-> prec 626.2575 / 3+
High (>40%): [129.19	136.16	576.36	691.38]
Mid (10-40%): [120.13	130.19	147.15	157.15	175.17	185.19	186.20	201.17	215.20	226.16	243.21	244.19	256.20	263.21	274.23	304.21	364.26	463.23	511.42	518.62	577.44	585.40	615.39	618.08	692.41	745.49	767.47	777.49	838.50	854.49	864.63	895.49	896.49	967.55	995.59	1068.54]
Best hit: DKENFC(cam)NDYDLC(cam)QR
Estimated confidence: 90%
Close rivals: none
Calculated mass: 1875.7516 Da; Error: -0.5 ppm; Share of listed intensity explained: 34%; Backbone bonds with an ion: 6 of 13; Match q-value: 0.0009; Neutral mass: 1875.751 Da
Annotation: imm(F) at 120.13, imm(Y) at 136.16, y1-H2O at 157.15, y1 at 175.17, b2-H2O at 226.16, b2 at 244.19, y3 at 463.23, y4 at 576.36, y4 isotope at 577.44, y5 at 691.38, y5 isotope at 692.41, y6 at 854.49

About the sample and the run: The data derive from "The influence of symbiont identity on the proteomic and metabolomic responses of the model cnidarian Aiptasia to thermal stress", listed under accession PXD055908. The sample was sourced from Exaiptasia diaphana. Sample conditions: material: host tissue fraction (symbionts removed). The protease used was trypsin. Mass spectrometer Orbitrap Fusion Lumos, fragmentation HCD. MS2 resolution: low (0.5 m/z tolerance).